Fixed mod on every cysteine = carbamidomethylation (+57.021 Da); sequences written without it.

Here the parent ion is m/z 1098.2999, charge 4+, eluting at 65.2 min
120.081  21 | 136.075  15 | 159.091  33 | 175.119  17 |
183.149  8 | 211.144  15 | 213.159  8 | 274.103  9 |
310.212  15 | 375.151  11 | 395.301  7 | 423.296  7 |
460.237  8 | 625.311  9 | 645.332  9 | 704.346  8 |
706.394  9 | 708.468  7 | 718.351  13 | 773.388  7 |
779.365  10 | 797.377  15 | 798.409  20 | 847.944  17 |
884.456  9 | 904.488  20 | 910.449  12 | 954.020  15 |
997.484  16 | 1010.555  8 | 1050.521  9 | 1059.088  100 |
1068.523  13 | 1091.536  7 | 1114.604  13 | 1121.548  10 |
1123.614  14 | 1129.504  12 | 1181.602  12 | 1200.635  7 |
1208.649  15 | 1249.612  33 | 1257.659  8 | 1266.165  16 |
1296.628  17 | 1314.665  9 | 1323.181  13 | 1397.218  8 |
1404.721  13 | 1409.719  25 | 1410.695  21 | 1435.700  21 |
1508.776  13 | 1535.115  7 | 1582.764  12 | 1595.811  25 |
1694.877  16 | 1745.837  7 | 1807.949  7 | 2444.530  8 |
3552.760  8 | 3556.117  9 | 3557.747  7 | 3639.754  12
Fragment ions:
y19²⁺ 1059.088
b13 1249.612
W immonium 159.091
y12 1409.719
y14 1595.811
b14 1435.700
F immonium 120.081
y16²⁺ 904.488
y14²⁺ 798.409
y11 1296.628
y1 175.119
y15²⁺ 847.944
y8 997.484
y15 1694.877
y23²⁺ 1266.165
y17²⁺ 954.020
y22²⁺ 1208.649
Y immonium 136.075
b8 797.377
PL internal 211.144
PLV internal 310.212
y20-NH3²⁺ 1114.604
y13 1508.776
y9 1068.523
b14²⁺ 718.351
y25²⁺ 1404.721
y24²⁺ 1323.181
y7 910.449
y10 1181.602
b15 1582.764
b4 375.151
b8-H2O 779.365
b12 1121.548
b11 1050.521
y5 645.332
y19³⁺ 706.394
b3 274.103
b13²⁺ 625.311
y24-NH3²⁺ 1314.665
y23-NH3²⁺ 1257.659
y18²⁺ 1010.555
PL-CO internal 183.149
LV internal 213.159
y16 1807.949
PLVI internal 423.296
y6 773.388
b16 1745.837
Possible identities:
  TGDTIATHPGVAQWFYNDGNQPLVIVSVLDLASHQNQLDR (confidence 99%)
Precursor error: -1.7 ppm
Cleavages seen: 27 of 39
Measured neutral mass: 4389.170 Da
Residues whose order the peaks leave open: T1-D3, I5-H8, P9-V11, G19-Q21, N36-D39

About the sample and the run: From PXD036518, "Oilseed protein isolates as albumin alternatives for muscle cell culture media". Sample conditions: organism: Brassica napus; material: rapeseed protein isolate; extract: alkaline extraction, acid precipitation, soluble at pH 7.2, ultrafiltration 3 kDa. The protein sample was treated with trypsin for digestion. MS/MS on Orbitrap Exploris 480, fragmentation by HCD.